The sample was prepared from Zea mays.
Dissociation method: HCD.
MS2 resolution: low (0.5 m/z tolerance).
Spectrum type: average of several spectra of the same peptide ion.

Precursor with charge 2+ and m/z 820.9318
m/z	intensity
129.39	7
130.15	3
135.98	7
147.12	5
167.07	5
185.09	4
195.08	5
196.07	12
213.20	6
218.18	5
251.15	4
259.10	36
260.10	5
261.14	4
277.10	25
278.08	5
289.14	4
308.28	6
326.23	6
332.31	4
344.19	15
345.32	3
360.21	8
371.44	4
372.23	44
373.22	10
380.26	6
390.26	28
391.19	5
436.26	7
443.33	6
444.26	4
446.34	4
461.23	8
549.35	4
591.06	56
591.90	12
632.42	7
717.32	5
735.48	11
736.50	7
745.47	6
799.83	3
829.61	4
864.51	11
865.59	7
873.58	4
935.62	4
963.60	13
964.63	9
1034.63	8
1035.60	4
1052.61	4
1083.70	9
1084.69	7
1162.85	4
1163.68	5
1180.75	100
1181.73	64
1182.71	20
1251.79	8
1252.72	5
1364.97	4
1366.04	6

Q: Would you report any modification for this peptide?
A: Affirmative: oxidation on M2.

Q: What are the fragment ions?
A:
  1180.75 y11
  1181.73 y11+i
  591.06 y11^2
  372.23 b3-H2O
  259.10 b2-H2O
  390.26 b3
  277.10 b2
  373.22 b3-H2O+i
  1083.70 y10
  1251.79 y12
  461.23 b4
  1084.69 y10+i
  632.42 y6
  443.33 b4-H2O
  745.47 y7
  1252.72 y12+i
  218.18 y2
  147.12 y1
  1163.68 y11-NH3
  391.19 b3+i
  1364.97 y13
  1162.85 y11-H2O
  446.34 y4
  873.58 y8

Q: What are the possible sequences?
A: EM[Oxidation]LAPPIQLADEVAK
Reliability: confident

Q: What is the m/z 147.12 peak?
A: The signal at m/z 147.12 corresponds to y1, namely the last residue (K), charge 1+.

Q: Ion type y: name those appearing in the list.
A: y1, y2, y4, y6, y7, y8, y10, y11, y12 and y13.

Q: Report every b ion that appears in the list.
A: b2, b3 and b4.